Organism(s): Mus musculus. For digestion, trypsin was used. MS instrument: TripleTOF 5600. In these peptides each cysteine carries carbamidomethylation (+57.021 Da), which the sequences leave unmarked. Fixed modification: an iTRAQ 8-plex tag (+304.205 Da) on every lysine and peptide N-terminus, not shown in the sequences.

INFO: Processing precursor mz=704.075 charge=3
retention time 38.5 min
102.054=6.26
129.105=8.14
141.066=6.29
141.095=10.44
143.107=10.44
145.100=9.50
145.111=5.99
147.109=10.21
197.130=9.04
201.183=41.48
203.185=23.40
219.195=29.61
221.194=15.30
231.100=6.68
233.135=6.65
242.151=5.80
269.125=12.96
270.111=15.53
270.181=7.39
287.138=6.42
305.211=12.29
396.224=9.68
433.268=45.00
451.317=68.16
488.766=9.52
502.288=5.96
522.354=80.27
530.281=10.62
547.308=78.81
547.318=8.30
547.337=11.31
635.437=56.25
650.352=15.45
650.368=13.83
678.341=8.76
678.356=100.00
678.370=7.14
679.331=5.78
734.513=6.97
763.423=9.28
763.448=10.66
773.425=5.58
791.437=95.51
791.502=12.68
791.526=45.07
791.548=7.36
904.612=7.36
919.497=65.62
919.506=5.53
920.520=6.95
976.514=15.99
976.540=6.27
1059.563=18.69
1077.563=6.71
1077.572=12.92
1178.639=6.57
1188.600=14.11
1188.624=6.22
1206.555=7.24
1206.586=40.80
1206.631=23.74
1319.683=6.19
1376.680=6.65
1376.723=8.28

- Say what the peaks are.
  Imm-E 102.054, internal-LQ 242.151, internal-IGV 270.181, cleaved tag 305.211, b1 433.268, y1 451.317, y2 522.354, b2-NH3 530.281, b2 547.318, y3 635.437, a3 650.352, b3 678.356, y4 734.513, b4-H2O 773.425, b4 791.437, y5 791.526, y6 904.612, b5 919.497, b6 976.514, b7-H2O 1059.563, b7 1077.563, b8-H2O 1188.600, b9 1319.683, b10 1376.723

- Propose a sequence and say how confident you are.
  QNMLQGTEIGVLAK
Estimated probability: 0.99
Alternative assignments: n/a